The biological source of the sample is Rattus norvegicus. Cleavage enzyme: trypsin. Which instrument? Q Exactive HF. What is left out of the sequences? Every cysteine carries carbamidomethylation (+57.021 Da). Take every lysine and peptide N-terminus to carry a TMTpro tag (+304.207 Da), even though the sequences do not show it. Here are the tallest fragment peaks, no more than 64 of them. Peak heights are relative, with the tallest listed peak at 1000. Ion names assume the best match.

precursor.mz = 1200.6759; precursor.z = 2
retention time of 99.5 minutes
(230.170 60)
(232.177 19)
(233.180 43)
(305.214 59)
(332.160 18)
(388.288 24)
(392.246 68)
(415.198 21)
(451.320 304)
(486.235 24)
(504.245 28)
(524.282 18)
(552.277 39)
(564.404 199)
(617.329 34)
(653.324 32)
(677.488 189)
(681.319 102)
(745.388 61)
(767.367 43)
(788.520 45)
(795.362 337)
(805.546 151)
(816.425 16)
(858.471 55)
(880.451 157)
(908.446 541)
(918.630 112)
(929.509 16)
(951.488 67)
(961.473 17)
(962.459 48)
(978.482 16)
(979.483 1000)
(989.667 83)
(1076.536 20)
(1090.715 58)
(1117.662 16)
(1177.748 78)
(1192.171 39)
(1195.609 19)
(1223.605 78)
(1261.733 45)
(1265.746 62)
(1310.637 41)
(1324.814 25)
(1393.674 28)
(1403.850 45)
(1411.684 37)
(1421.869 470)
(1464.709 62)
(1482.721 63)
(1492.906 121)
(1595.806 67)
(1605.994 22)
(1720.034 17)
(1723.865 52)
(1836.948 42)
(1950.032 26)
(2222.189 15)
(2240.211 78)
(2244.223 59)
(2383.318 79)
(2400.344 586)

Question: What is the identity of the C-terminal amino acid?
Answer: Lysine (K).

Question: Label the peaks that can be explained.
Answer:
mz,ion
451.320,y1
564.404,y2
677.488,y3
805.546,y4
918.630,y5
989.667,y6
1090.715,y7
1177.748,y8
1324.814,y9
1421.869,y10
1492.906,y11
1605.994,y12
1720.034,y13
392.246,b1
552.277,b2
681.319,b3
795.362,b4
908.446,b5
979.483,b6
1076.536,b7
1223.605,b8
1310.637,b9
1411.684,b10
1482.721,b11
1595.806,b12
1723.865,b13
1836.948,b14
1950.032,b15
788.520,y4-NH3
1403.850,y10-H2O
961.473,b6-H2O
962.459,b6-NH3
1393.674,b10-H2O
1464.709,b11-H2O
524.282,a2
653.324,a3
767.367,a4
880.451,a5
951.488,a6
1195.609,a8
1192.171,parent-NH3++
2400.344,parent
332.160,int PFS
504.245,int PFSTA
617.329,int PFSTAL
305.214,cleaved tag

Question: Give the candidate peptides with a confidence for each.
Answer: SCENLAPFSTALQLLK (near certain)

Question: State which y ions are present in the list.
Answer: y1, y2, y3, y4, y5, y6, y7, y8, y9, y10, y11, y12 and y13.

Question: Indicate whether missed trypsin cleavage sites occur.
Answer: Zero missed sites.